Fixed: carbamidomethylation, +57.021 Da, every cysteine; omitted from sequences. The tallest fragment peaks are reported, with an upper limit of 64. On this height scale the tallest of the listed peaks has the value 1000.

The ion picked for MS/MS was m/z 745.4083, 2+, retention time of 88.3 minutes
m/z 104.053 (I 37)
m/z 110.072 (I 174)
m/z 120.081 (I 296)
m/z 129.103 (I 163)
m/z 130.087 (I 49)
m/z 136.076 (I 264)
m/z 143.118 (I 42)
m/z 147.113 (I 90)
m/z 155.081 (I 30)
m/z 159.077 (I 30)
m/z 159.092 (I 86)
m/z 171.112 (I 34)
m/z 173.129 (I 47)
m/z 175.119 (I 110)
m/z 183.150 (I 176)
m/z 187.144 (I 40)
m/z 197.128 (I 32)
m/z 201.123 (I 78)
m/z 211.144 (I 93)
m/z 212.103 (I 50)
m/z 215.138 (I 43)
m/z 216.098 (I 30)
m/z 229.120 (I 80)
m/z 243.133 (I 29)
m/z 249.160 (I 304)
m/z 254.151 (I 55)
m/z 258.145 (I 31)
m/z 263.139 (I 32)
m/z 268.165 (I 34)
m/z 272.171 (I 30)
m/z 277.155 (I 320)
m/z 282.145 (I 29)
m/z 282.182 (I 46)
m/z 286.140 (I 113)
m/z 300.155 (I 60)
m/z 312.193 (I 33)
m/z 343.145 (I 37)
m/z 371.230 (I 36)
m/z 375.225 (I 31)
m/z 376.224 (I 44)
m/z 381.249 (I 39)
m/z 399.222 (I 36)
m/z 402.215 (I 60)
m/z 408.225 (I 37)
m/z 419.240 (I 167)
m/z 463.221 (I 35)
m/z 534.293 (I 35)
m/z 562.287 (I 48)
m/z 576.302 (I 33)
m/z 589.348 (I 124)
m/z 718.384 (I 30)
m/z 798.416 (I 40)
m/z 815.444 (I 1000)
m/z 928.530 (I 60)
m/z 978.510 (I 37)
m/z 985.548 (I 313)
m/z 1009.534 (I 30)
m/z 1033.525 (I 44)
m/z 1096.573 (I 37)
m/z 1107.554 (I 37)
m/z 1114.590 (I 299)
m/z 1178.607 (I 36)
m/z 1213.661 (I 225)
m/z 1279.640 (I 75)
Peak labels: y1 +R at 175.119, y3 +PF at 419.240, y5 +GI at 589.348, y6 +E at 718.384, y7 +P at 815.444, y7++ at 408.225, y8 +L at 928.530, y9 +G at 985.548, y10 +E at 1114.590, y11 +V at 1213.661, b2 +LY at 277.155, b3 +V at 376.224, b5 +EG at 562.287, y3-NH3 at 402.215, y7-NH3 at 798.416, y7-H2O++ at 399.222, y10-H2O at 1096.573, a2 at 249.160, a5 at 534.293, GL-CO internal at 143.118, GL internal at 171.112, LP-CO internal at 183.150, VE-CO internal at 201.123, LP internal at 211.144, VE internal at 229.120, YV internal at 263.139, GLP internal at 268.165, EGL-H2O internal at 282.145, VEG internal at 286.140, EGL internal at 300.155, Imm-F at 120.081, Imm-Y at 136.076
Peptide call: LYVEGLPEGIPFR (confidence 0.99)
Formula: C71H108N16O19
Precursor error: +2.9 ppm
Cleavages seen: 9 of 12
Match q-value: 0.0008
From protein: General transcription factor II-I (GTF2I, P78347)
Precursor neutral mass: 1488.802 Da

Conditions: The sample analysed here came from Homo sapiens. Proteolysis was carried out with trypsin. Instrument: Q Exactive HF, HCD.